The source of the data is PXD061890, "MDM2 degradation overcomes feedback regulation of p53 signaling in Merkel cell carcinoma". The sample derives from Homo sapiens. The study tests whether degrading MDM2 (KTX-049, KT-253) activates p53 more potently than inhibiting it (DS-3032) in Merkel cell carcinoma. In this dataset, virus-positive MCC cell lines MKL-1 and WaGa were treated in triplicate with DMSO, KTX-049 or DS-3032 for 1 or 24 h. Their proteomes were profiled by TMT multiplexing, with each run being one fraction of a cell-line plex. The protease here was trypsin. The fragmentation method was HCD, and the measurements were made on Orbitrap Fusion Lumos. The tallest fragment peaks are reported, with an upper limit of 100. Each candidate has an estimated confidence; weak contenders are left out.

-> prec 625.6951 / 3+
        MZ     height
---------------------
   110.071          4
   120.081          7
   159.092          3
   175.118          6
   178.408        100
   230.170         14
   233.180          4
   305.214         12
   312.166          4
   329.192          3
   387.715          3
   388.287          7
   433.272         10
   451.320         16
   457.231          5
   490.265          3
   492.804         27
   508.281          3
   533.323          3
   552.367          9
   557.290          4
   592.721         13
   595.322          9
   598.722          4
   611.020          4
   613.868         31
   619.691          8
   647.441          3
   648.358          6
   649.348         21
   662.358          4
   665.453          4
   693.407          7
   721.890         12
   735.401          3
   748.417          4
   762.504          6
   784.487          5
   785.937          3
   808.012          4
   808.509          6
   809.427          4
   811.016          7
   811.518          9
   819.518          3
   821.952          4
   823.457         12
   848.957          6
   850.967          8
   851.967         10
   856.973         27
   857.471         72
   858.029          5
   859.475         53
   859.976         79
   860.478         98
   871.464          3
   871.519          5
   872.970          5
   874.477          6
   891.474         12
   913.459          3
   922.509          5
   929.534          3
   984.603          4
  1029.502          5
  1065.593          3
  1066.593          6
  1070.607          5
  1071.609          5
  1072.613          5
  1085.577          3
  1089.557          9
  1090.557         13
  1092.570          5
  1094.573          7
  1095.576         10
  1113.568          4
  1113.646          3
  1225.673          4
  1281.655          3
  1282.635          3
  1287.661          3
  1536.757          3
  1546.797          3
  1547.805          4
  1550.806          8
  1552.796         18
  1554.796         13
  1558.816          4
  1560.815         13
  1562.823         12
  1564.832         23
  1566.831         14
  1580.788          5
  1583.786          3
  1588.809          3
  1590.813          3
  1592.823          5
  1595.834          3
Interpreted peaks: nothing assigned
Candidates, best first: no reliable match